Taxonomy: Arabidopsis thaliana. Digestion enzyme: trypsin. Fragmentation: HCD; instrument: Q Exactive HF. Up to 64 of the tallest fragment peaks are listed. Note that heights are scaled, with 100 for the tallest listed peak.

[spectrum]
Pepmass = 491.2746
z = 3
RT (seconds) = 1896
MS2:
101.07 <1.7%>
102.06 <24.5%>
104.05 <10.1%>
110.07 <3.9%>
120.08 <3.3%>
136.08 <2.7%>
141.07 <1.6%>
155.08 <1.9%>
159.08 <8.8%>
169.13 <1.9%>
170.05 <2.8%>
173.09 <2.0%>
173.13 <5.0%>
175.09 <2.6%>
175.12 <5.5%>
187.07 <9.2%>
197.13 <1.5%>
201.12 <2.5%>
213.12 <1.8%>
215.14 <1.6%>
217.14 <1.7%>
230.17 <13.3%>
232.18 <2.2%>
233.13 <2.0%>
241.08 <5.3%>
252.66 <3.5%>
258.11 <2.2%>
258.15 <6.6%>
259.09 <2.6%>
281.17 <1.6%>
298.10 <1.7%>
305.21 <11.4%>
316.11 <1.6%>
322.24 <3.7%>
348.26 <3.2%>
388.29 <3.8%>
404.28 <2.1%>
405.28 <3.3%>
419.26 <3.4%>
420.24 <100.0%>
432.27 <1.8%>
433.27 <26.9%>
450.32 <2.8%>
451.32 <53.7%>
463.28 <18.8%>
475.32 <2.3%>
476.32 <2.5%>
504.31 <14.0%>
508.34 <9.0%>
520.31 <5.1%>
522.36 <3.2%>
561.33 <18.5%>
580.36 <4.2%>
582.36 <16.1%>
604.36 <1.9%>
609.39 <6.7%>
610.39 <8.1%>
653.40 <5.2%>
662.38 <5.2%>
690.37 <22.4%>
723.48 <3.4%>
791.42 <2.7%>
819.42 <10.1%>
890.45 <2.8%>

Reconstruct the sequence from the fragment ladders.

The precursor sits at m/z 491.2746 with charge 3+, so the neutral mass is 1470.802 Da.

y series, C-terminal end first, starting from the mass of water plus a proton (19.018):
y1 451.32: +432.30 = K(+304.21)
y2 582.36: +131.04 = M
y3 653.40: +71.04 = A
What remains between the final y ion and the whole peptide (MH+)? 818.41 = a gap that this step does not resolve

b ladder as read from the N-terminus, with a proton (1.007) as the base:
b1 433.27: +432.26 = Q with the terminal +304.21
b2 504.31: +71.04 = A
b3 561.33: +57.02 = G
b4 690.37: +129.04 = E
b5 819.42: +129.05 = E
b6 890.45: +71.03 = A
Delta (MH+ - H2O - last b): 563.35 = a gap that could be K(+304.21) + M

(+304.21)-QAGEEAMK(+304.21) is the matched peptide, and its calculated mass is 1470.800 Da.

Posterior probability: 99%
What each peak is: 451.32 y(1), 582.36 y(2), 653.40 y(3), 433.27 b(1), 504.31 b(2), 561.33 b(3), 690.37 b(4), 819.42 b(5), 890.45 b(6), 405.28 a(1), 476.32 a(2), 662.38 a(4), 791.42 a(5), 258.11 int. AGE, 298.10 int. GEE-H2O, 316.11 int. GEE, 101.07 Imm-Q, 102.06 Imm-E, 104.05 Imm-M, 305.21 cleaved tag